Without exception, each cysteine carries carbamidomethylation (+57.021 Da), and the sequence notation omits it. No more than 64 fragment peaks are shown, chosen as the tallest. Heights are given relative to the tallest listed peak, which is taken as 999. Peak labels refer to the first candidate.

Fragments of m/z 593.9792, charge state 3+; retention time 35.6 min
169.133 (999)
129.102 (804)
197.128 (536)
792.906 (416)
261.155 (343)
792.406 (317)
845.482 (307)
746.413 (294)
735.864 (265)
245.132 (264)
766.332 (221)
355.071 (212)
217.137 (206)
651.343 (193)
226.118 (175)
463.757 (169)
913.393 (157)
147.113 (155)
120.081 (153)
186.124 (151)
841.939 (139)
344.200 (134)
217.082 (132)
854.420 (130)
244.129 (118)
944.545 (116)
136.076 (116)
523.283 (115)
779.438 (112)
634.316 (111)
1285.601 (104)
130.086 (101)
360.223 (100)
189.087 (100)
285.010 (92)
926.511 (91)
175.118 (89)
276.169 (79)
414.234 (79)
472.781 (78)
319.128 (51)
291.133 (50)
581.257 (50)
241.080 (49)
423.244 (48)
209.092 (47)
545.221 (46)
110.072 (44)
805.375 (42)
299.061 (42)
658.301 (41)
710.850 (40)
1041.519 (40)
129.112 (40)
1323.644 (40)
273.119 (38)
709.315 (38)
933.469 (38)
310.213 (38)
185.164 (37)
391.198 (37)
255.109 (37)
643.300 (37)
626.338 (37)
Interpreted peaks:
m/z 147.11: y(1)
m/z 261.16: y(2)
m/z 360.22: y(3)
m/z 523.28: y(4)
m/z 651.34: y(5)
m/z 779.44: y(6)
m/z 926.51: y(7)
m/z 463.76: y(7)++
m/z 1041.52: y(8)
m/z 1285.60: y(10)
m/z 643.30: y(10)++
m/z 735.86: y(12)++
m/z 792.41: y(13)++
m/z 841.94: y(14)++
m/z 197.13: b(2)
m/z 310.21: b(3)
m/z 854.42: b(8)
m/z 710.85: b(12)++
m/z 129.10: y(1)-H2O
m/z 130.09: y(1)-NH3
m/z 244.13: y(2)-NH3
m/z 634.32: y(5)-NH3
m/z 169.13: a(2)
m/z 186.12: internal GK
m/z 276.17: internal FK
m/z 391.20: internal DFK
m/z 414.23: internal LGKD
m/z 120.08: F immonium
m/z 136.08: Y immonium
m/z 792.91: y(13)++ 13C
Potential peptides: {"PVLGKDEDFKQYVNK": "very strong"}
PTMs: none
Chemical formula: C81H126N20O25
Monoisotopic mass: 1778.9203 Da
Explained intensity: 64%
Source protein: Bifunctional glutamate/proline--tRNA ligase (EPRS1, P07814)

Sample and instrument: Sample origin: Homo sapiens. Protein cleavage by trypsin. Note that fragmentation was by HCD.